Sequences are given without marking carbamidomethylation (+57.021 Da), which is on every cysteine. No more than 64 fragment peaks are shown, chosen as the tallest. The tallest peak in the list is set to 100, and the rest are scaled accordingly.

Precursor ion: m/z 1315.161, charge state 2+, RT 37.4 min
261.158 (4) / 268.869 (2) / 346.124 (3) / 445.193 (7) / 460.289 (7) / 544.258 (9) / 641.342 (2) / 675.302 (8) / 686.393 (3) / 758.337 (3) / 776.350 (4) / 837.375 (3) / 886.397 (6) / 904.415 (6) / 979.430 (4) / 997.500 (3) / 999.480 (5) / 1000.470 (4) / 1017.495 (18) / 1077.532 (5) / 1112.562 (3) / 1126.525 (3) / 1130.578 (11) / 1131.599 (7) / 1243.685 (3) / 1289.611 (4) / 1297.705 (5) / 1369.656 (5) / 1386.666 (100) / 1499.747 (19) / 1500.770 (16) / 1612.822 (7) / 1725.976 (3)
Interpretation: DTEVVMTQLILPPDANNLDAAFGGK
Reliability: 0.99
Mods: none | Share of listed intensity explained: 78% | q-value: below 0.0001 | Precursor neutral mass: 2628.307 Da | Order not shown by the fragments: D1-E3, P13-D14, A15-F22, G23-K25
Fragment assignments:
261.16,y3
346.12,b3
445.19,b4
544.26,b5
675.30,b6
758.34,b7-H2O
776.35,b7
886.40,b8-H2O
904.42,b8
999.48,b9-H2O
1000.47,b9-NH3
1017.50,b9
1077.53,y11
1112.56,b10-H2O
1130.58,b10
1289.61,y13
1386.67,y14
1499.75,y15
1612.82,y16

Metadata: Taxon: Myxococcus xanthus. Sample details: material: cells; treatment: biotin 100 µM and cephalexin 35 µg/ml; time: 4 h; medium: 1% CTT liquid medium; extract: streptavidin enrichment of biotinylated proteins, on-bead tryptic digest. Proteolytic enzyme: trypsin. Measured on Orbitrap Exploris 480 (HCD).